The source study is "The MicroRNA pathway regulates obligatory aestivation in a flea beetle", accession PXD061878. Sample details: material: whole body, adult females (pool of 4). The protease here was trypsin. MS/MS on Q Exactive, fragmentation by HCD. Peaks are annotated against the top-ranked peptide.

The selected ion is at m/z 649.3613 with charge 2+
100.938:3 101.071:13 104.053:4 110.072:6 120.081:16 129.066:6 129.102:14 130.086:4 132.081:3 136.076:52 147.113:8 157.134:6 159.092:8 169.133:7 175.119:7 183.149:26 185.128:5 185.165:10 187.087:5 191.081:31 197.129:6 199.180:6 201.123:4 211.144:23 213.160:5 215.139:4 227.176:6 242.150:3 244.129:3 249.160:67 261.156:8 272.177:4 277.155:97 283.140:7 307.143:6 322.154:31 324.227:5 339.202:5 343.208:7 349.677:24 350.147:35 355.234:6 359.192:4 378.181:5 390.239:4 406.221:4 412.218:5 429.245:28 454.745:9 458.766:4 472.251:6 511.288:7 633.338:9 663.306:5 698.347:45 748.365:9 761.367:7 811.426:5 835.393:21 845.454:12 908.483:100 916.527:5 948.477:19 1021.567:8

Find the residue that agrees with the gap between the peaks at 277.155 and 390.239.
Spacing 113.084 -> leucine or isoleucine (L/I), residue mass 113.084.

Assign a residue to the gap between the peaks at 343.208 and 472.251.
The residue mass of glutamate (E) is 129.043, which matches the gap of 129.043.

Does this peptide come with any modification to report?
No.

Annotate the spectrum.
175.119 y1 +R
343.208 y3 +PA
472.251 y4 +E
698.347 y6 +PE
349.677 y6++
811.426 y7 +L
406.221 y7++
908.483 y8 +P
454.745 y8++
1021.567 y9 +I
511.288 y9++
277.155 b2 +IY
390.239 b3 +I
249.160 a2
183.149 internal IP-CO
211.144 internal IP
324.227 internal IPL
136.076 imm(Y)

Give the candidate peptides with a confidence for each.
IYIPLPEEPAR
Probability: 0.99

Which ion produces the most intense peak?
m/z 908.483 represents y8, namely the last 8 residues (PLPEEPAR), charge 1+.